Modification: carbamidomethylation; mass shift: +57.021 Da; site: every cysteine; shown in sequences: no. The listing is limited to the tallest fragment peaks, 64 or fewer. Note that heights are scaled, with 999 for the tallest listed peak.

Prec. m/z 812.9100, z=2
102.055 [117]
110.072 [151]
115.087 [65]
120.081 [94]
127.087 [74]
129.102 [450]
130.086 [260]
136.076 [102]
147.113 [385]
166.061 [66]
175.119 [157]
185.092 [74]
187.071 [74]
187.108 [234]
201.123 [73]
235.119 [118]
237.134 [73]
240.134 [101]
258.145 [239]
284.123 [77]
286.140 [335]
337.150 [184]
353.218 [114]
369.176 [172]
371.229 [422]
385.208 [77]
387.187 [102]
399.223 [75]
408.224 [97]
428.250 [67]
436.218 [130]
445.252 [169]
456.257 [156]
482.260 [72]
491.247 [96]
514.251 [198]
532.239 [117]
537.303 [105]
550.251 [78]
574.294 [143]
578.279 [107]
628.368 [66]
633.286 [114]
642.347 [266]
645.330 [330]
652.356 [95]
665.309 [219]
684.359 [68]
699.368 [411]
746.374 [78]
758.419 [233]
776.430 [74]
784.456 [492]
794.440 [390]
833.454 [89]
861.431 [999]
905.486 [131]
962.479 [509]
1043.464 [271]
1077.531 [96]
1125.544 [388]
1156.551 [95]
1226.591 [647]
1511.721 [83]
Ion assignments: y1 +K = 147.113; y4 +TNE = 491.247; y5 +S = 578.279; y6 +S = 665.309; y9 +TPV = 962.479; y10 +Y = 1125.544; y11 +T = 1226.591; y14 +N(deam)GI = 1511.721; b3 +IN(deam)G = 286.140; b4 +I = 399.223; b8 = 861.431; y1-H2O = 129.102; y1-NH3 = 130.086; b5-H2O = 482.260; b6-H2O = 645.330; b7-H2O = 746.374; a2 = 201.123; a3 = 258.145; a4 = 371.229; internal VS = 187.108; internal TPVS = 385.208; internal N(deam)GIT = 387.187; imm E = 102.055; imm Y = 136.076
Interpretation: IN(deam)GITYTPVSSTNEK, 99%
Mods: deamidation on N2 | Mass error: +3.9 ppm | Bonds covered: 10 of 14 | Order not fixed by the main ion series: N2-G3, T7-P8, T12-E14

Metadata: Organism(s): Homo sapiens. Fragment ions were generated by HCD.